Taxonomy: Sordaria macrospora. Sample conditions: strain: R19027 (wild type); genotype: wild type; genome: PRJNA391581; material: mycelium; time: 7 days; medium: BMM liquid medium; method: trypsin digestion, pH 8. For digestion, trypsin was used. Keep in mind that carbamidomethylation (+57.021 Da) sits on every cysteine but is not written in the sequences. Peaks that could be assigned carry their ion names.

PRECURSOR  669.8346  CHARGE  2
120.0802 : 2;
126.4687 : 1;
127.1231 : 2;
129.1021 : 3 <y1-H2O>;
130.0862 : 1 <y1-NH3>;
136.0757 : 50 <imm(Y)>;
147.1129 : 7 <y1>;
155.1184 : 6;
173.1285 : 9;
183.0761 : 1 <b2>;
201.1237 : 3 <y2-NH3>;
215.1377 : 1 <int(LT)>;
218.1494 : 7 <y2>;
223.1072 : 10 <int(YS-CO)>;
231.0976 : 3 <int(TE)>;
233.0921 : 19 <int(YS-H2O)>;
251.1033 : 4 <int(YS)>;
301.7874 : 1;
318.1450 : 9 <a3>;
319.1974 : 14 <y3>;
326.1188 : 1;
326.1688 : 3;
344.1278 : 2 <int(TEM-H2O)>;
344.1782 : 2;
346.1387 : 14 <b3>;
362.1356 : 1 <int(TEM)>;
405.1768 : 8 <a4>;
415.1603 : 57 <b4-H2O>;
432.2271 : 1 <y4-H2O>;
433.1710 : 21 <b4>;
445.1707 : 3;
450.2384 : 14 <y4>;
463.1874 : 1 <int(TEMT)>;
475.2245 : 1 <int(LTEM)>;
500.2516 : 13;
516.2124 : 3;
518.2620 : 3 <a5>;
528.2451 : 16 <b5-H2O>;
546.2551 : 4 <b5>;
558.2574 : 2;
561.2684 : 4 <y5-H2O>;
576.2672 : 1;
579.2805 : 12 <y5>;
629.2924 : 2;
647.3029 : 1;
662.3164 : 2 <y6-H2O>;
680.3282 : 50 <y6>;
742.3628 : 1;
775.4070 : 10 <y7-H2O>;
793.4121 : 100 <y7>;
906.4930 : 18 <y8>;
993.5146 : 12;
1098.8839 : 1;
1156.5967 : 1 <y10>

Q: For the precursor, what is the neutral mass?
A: Evaluating 2 × (m/z − 1.00728) gives 1337.655 Da.

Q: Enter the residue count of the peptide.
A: Residue count: 12.

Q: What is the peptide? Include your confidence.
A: [Gln->pyro-Glu]-QAYSILTEMTAK
Certainty: confident
Competing matches: none

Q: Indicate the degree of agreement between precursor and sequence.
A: Against the calculated m/z of 669.8341, the error is +0.7 ppm.